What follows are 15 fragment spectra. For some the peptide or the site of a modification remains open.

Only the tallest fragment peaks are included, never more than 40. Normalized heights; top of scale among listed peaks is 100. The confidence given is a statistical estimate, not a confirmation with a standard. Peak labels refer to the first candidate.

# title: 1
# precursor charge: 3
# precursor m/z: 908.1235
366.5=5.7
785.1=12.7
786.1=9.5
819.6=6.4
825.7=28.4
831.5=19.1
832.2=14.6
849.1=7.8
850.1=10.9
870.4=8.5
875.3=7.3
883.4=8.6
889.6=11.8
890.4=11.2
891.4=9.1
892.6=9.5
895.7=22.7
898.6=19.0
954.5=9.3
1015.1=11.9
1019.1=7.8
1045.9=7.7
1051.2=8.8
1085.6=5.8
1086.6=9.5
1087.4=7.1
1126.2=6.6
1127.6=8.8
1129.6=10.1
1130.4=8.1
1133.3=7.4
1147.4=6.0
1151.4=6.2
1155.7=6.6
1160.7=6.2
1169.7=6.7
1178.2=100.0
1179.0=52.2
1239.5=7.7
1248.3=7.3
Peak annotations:
m/z 1086.6: y10
m/z 785.1: y14++
m/z 1015.1: y18++
m/z 1129.6: y21++
m/z 1178.2: y22++
m/z 831.5: y23+++
Proposed sequence: IDHPSAASEDELRNVFGLYSLTTGK picked at isotope +2
Estimated probability: 0.90
Other contenders: -
Matched intensity: 31% | Species: Bemisia tabaci

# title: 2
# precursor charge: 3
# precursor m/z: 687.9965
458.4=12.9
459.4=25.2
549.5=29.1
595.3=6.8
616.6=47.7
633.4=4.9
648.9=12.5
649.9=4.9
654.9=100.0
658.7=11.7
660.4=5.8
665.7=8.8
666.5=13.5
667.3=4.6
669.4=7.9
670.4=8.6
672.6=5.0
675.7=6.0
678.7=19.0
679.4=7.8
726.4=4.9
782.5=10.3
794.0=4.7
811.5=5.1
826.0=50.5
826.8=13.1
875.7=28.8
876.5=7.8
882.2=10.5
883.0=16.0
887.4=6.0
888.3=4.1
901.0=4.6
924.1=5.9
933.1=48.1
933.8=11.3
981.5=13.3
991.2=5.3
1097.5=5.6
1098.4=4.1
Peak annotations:
m/z 991.2: y8
m/z 782.5: y13++
m/z 826.0: y14++
m/z 882.2: y15++
m/z 933.1: y16++
m/z 981.5: y17++
m/z 654.9: y17+++
m/z 726.4: b7
m/z 595.3: y10-H2O++
m/z 616.6: y16-H2O+++
Proposed sequence: VPTISIDKTDGC[+45.9877]QM[+15.9949]YLSK picked at isotope +1
Estimated probability: 0.90
Other contenders: -
Matched intensity: 49% | Species: Bemisia tabaci

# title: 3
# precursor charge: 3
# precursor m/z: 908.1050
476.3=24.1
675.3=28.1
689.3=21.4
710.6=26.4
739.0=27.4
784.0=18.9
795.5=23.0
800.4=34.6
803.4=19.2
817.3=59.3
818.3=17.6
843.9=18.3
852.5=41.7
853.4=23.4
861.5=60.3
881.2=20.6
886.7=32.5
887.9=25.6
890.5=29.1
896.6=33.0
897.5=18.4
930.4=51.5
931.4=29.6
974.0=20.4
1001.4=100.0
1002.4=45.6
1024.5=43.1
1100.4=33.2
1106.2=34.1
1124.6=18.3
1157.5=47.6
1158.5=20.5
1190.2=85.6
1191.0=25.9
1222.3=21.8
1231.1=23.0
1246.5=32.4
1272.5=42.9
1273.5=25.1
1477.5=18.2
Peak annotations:
m/z 476.3: y4
m/z 689.3: y6
m/z 817.3: y7
m/z 930.4: y8
m/z 1001.4: y9
m/z 1100.4: y10
m/z 1157.5: y11
m/z 1272.5: y12
m/z 710.6: y13++
m/z 739.0: y14++
m/z 795.5: y15++
m/z 974.0: y18++
m/z 1024.5: y19++
m/z 1106.2: y20++
m/z 1190.2: y22++
m/z 675.3: b6
m/z 890.5: b8
m/z 1246.5: b11
m/z 861.5: b16++
m/z 896.6: b17++
m/z 1231.1: b23++
m/z 843.9: y16-H2O++
m/z 852.5: b16-H2O++ or y16++
m/z 818.3: y7 13C
m/z 931.4: y8 13C
m/z 1002.4: y9 13C
m/z 1158.5: y11 13C
m/z 1273.5: y12 13C
Proposed sequence: SKQPAYTNQDLGM[+15.9949]N[+0.9840]GVAIQNVDVDK
Estimated probability: 0.95
Other contenders: -
Matched intensity: 79%

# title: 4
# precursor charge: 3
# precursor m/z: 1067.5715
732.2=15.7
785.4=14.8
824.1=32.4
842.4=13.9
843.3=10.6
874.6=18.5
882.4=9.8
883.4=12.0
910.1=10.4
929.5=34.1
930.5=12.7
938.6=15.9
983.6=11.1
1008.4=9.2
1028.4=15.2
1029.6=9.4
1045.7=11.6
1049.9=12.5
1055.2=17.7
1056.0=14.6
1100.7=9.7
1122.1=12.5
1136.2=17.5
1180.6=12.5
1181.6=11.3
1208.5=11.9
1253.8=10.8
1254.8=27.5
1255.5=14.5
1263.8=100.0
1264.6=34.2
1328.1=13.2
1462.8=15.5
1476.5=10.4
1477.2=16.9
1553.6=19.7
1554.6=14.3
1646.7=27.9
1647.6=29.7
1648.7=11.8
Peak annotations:
m/z 785.4: y7
m/z 842.4: y8
m/z 929.5: y9
m/z 1462.8: y14
m/z 824.1: y16++
m/z 874.6: y17++
m/z 910.1: y18++
m/z 938.6: y19++
m/z 1263.8: y25++
m/z 1328.1: y26++
m/z 983.6: b10
m/z 1553.6: b16
m/z 1136.2: b23++
m/z 1477.2: b30++
m/z 1254.8: y25-H2O++
m/z 1208.5: b12-NH3 or b25++
m/z 930.5: y9 13C
m/z 1554.6: b16 13C
Proposed sequence: GGGSTWKPLVQNVGATPSPLSHVSGPPPFVTK picked at isotope +1
Estimated probability: 0.75
Other contenders: GGGSTWKPLVQN[+0.9840]VGATPSPLSHVSGPPPFVTK, 0.10
The 1 Da shift has two readings: isotope or deamidation.
Species: Bemisia tabaci

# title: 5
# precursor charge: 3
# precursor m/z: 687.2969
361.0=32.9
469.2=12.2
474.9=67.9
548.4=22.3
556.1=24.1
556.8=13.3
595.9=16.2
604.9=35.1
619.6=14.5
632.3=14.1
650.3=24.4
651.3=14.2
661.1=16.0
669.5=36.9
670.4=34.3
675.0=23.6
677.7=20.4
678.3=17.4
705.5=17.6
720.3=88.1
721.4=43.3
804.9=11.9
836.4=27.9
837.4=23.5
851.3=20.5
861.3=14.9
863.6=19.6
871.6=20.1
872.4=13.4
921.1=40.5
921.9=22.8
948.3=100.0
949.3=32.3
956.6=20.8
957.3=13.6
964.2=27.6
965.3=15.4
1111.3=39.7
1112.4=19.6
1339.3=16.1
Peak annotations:
m/z 720.3: y6
m/z 948.3: y8
m/z 474.9: y8++
m/z 548.4: y9++
m/z 669.5: y11++
m/z 705.5: y12++
m/z 650.3: b5
m/z 964.2: b8
m/z 1111.3: b9
m/z 556.1: b9++
m/z 604.9: b10++
m/z 1339.3: b11
m/z 956.6: y16-H2O++
m/z 469.2: b4-H2O
m/z 632.3: b5-H2O
m/z 595.9: b10-H2O++
m/z 361.0: y6++ or b6++
m/z 851.3: y7 or y14++
m/z 949.3: y8 13C
m/z 1112.4: b9 13C
Proposed sequence: EVEEYAENFPMPGFEDR picked at isotope +1
Estimated probability: 0.98
Other contenders: -
Matched intensity: 61% | Species: Bemisia tabaci

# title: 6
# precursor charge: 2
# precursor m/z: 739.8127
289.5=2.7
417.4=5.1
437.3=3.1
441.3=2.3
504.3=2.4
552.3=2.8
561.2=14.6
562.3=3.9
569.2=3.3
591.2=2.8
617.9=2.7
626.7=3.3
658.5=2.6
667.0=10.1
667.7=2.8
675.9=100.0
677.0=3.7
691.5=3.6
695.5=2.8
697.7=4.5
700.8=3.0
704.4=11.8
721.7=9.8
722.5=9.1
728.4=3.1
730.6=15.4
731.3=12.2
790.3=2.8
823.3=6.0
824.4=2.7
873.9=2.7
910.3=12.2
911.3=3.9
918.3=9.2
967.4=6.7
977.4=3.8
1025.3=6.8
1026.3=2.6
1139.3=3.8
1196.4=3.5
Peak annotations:
m/z 561.2: y7
m/z 823.3: y9
m/z 910.3: y10
m/z 1025.3: y11
m/z 1139.3: y12
m/z 1196.4: y13
m/z 675.9: y15++
m/z 704.4: y16++
m/z 569.2: b7
m/z 918.3: b10
m/z 667.0: y15-H2O++
m/z 552.3: b7-NH3
m/z 730.6: precursor-H2O++
m/z 562.3: y7 13C
m/z 824.4: y9 13C
m/z 911.3: y10 13C
m/z 1026.3: y11 13C
Proposed sequence: AGPGGNDSFN[+0.9840]GSGAGGR
Estimated probability: 0.85
Other contenders: other, 0.15
Matched intensity: 69% | Species: Bemisia tabaci

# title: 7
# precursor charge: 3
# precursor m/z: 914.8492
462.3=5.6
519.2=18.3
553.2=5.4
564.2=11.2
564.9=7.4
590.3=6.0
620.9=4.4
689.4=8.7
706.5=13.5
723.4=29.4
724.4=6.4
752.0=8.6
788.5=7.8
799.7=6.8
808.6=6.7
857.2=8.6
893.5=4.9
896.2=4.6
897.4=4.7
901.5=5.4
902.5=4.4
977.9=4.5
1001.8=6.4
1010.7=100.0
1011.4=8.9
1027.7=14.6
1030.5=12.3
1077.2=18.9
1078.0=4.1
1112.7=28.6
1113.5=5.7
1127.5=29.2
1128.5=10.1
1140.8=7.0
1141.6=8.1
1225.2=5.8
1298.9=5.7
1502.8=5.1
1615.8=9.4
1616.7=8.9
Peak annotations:
m/z 462.3: y4
m/z 519.2: y5
m/z 590.3: y6
m/z 689.4: y7
m/z 788.5: y8
m/z 901.5: y9
m/z 1127.5: y11
m/z 564.2: y11++
m/z 620.9: y12++
m/z 1010.7: y19++
m/z 723.4: b7
m/z 1502.8: b14
m/z 752.0: b14++
m/z 1615.8: b15
m/z 808.6: b15++
m/z 977.9: b18++
m/z 1027.7: b19++
m/z 1077.2: b20++
m/z 1112.7: b21++
m/z 1141.6: b22++
m/z 1298.9: b25++
m/z 706.5: b7-NH3
m/z 1225.2: b24-H2O++
m/z 857.2: b16++ or y16++
m/z 1030.5: y10 or b10
m/z 724.4: b7 13C
m/z 1128.5: y11 13C
m/z 1616.7: b15 13C
Proposed sequence: GIPELNVPPIDPLFLPEIVVAGSVEK
Estimated probability: 0.90
Other contenders: -
Matched intensity: 85% | Species: Bemisia tabaci | Termini: one end was not made by the enzyme

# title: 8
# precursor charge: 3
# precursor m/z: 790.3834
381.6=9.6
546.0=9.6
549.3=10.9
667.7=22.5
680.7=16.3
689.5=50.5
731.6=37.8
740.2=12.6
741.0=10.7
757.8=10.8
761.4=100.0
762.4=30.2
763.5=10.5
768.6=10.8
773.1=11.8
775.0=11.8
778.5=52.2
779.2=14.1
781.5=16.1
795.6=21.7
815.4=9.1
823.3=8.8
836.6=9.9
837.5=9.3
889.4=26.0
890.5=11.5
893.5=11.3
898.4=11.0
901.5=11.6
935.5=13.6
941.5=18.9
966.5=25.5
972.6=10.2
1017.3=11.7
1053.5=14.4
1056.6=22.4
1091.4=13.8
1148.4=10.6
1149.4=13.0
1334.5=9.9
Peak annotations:
m/z 549.3: y4
m/z 761.4: y6
m/z 889.4: y7
m/z 1017.3: y8
m/z 768.6: y12++
m/z 893.5: y14++
m/z 1056.6: y16++
m/z 740.2: b11++
m/z 815.4: b6-H2O
m/z 1091.4: b8-NH3
m/z 731.6: b11-H2O++
m/z 795.6: b12-H2O++
m/z 901.5: b14-H2O++
m/z 762.4: y6 13C
m/z 890.5: y7 13C
Proposed sequence: QQYYLHQFGWQQPDLNFR picked at isotope +1
Estimated probability: 0.98
Other contenders: -
Matched intensity: 46% | Species: Bemisia tabaci

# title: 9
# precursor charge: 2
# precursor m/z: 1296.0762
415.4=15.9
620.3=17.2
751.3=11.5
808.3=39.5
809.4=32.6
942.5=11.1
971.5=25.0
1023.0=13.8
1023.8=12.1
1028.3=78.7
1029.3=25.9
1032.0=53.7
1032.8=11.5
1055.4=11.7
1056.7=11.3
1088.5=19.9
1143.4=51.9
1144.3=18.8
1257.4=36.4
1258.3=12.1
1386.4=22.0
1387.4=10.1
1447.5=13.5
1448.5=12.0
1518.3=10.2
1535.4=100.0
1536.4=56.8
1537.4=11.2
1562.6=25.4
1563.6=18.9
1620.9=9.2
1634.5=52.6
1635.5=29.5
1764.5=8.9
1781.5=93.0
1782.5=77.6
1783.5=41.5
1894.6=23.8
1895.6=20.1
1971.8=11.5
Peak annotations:
m/z 620.3: y6
m/z 751.3: y7
m/z 808.3: y8
m/z 971.5: y9
m/z 1028.3: y10
m/z 1055.4: b9
m/z 1971.8: b17
m/z 1518.3: y14-H2O
m/z 1764.5: y16-H2O
m/z 1029.3: y10 13C
Proposed sequence: LWDIPAIFVC[+47.9847]ENNGYGMGTSAER
Estimated probability: 0.85
Other contenders: other, 0.15
Matched intensity: 21% | Species: Bemisia tabaci

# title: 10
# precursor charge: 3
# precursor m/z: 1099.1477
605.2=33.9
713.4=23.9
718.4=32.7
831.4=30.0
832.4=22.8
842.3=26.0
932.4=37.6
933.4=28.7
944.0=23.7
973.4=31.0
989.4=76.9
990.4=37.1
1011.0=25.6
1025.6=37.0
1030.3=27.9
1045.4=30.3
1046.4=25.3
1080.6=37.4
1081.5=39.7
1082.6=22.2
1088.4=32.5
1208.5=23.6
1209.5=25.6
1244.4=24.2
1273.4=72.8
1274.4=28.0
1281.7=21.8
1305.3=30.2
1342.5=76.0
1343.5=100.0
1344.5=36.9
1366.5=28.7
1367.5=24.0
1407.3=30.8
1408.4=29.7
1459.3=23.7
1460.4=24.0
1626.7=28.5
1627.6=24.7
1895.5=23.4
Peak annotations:
m/z 713.4: y6
m/z 842.3: y7
m/z 989.4: y8
m/z 1088.4: y9
m/z 1273.4: y11
m/z 944.0: y18++
m/z 1025.6: y19++
m/z 1030.3: b9
m/z 1244.4: b11
m/z 1011.0: b19++
m/z 990.4: y8 13C
m/z 1274.4: y11 13C
Proposed sequence: YKGNDGVC[+45.9877]FTLYGDGAANQGQVFEAYNMSK picked at isotope +2
Estimated probability: 0.70
Other contenders: YKGNDGVC[+45.9877]FTLYGDGAAN[+0.9840]QGQVFEAYNMSK picked at isotope +1, 0.10; YKGNDGVC[+45.9877]FTLYGDGAANQGQ[+0.9840]VFEAYNMSK picked at isotope +1, 0.05; other, 0.15
The 1 Da shift has two readings: isotope or deamidation.
Species: Bemisia tabaci

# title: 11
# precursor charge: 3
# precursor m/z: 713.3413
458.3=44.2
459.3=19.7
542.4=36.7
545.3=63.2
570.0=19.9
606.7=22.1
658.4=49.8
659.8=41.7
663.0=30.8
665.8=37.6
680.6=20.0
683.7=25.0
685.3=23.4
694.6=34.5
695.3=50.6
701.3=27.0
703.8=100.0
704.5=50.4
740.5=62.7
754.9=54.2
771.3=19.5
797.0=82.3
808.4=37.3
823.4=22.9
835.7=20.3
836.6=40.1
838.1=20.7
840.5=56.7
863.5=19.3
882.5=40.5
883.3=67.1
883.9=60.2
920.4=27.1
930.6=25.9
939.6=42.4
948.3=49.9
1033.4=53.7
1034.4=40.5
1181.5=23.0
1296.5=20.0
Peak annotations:
m/z 458.3: y4
m/z 545.3: y5
m/z 658.4: y6
m/z 771.3: y7
m/z 685.3: y12++
m/z 1033.4: y19++
m/z 683.7: b13++
m/z 740.5: b14++
m/z 797.0: b15++
m/z 840.5: b16++
Proposed sequence: AAPAEEAQSGQYYILSPEGR picked at isotope +1
Estimated probability: 0.90
Other contenders: -
Matched intensity: 30% | Species: Bemisia tabaci

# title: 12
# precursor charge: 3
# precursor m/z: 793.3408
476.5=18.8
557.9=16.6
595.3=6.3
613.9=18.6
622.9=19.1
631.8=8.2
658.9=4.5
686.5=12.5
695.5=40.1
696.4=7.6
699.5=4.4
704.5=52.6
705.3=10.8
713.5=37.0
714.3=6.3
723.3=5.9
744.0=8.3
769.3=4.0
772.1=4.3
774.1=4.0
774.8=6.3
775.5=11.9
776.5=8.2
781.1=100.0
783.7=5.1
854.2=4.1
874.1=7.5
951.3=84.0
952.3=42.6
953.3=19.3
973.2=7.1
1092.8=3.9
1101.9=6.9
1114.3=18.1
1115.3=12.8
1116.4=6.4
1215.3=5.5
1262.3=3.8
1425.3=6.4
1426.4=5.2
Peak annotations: no ion series assigned
Proposed sequence: unassigned

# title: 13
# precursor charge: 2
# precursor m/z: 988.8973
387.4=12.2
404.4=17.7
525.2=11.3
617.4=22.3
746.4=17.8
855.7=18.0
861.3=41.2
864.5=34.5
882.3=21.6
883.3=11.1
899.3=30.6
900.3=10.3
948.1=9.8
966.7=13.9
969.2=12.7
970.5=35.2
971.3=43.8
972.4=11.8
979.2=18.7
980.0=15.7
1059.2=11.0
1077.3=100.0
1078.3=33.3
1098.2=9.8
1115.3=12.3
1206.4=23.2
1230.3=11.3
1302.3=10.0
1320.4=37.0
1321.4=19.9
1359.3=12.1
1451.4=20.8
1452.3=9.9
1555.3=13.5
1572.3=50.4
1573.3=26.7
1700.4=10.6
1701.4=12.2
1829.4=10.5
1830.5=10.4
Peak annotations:
m/z 617.4: y5
m/z 746.4: y6
m/z 861.3: y7
m/z 1077.3: y9
m/z 1206.4: y10
m/z 1320.4: y11
m/z 1451.4: y12
m/z 864.5: y14++
m/z 525.2: b4
m/z 899.3: b7
m/z 1115.3: b9
m/z 1230.3: b10
m/z 1359.3: b11
m/z 1572.3: b13
m/z 1700.4: b14
m/z 1829.4: b15
m/z 1059.2: y9-H2O
m/z 1302.3: y11-H2O
m/z 882.3: b7-NH3
m/z 969.2: b8-NH3
m/z 1098.2: b9-NH3
m/z 1555.3: b13-NH3
m/z 979.2: precursor-H2O++
m/z 883.3: b7-NH3 13C
m/z 900.3: b7 13C
m/z 1078.3: y9 13C
m/z 1321.4: y11 13C
m/z 1452.3: y12 13C
m/z 1573.3: b13 13C
m/z 1701.4: b14 13C
m/z 1830.5: b15 13C
Proposed sequence: C[+45.9877]VFEMNESEDENVQEK picked at isotope +1
Estimated probability: 0.99
Other contenders: -
Matched intensity: 79% | Species: Bemisia tabaci

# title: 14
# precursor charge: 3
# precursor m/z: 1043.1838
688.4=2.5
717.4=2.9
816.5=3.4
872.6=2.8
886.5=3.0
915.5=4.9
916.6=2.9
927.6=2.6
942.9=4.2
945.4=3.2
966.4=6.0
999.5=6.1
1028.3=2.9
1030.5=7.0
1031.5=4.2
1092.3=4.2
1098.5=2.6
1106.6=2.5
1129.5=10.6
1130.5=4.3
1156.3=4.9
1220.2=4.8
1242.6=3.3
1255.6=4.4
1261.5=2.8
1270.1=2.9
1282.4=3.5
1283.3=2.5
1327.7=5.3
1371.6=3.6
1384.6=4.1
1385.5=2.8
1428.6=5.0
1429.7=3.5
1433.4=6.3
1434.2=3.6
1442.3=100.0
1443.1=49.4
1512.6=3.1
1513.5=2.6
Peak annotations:
m/z 717.4: y6
m/z 915.5: y8
m/z 1030.5: y9
m/z 1129.5: y10
m/z 1242.6: y11
m/z 1220.2: y20++
m/z 688.4: b6
m/z 945.4: b8
m/z 1255.6: b10
m/z 1512.6: b12
m/z 942.9: b15++
m/z 999.5: b16++
m/z 1106.6: b18++
m/z 1442.3: b24++
m/z 916.6: y8 13C
m/z 1031.5: y9 13C
m/z 1130.5: y10 13C
m/z 1513.5: b12 13C
Proposed sequence: TEDQTLKEFYEQWGEIVDVVVMKDPK picked at isotope +1
Estimated probability: 0.90
Other contenders: -
Matched intensity: 58% | Species: Bemisia tabaci

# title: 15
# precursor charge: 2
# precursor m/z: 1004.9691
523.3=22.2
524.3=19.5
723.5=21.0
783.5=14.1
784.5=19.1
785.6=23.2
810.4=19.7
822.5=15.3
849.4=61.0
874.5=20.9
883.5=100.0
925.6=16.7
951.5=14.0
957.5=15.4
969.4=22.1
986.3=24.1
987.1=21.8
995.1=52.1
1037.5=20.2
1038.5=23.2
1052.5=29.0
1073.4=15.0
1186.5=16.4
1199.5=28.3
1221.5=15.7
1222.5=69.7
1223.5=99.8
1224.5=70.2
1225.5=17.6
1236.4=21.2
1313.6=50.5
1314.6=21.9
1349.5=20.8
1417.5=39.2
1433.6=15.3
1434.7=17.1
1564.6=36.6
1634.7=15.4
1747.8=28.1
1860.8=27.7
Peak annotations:
m/z 822.5: y7
m/z 951.5: y8
m/z 1052.5: y9
m/z 1199.5: y10
m/z 1417.5: y12
m/z 1564.6: y13
m/z 810.4: b8
m/z 957.5: b9
m/z 1313.6: y11-NH3
m/z 1314.6: y11-NH3 13C
Proposed sequence: SGSNVFSMFTQ[+0.9840]TQVAEFK
Estimated probability: 0.50
Other contenders: SGSNVFSMFTQTQ[+0.9840]VAEFK, 0.35; other, 0.15
Localization is not certain.
Species: Bemisia tabaci

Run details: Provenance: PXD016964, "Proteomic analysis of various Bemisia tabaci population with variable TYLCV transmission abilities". Organism: Bemisia tabaci. Experimental condition: material: whole adult insects; medium: cotton seedlings. The proteins underwent trypsin digestion. Note that the instrument was LTQ Orbitrap Velos. Fragments were measured at unit resolution, so match them within 0.5 m/z.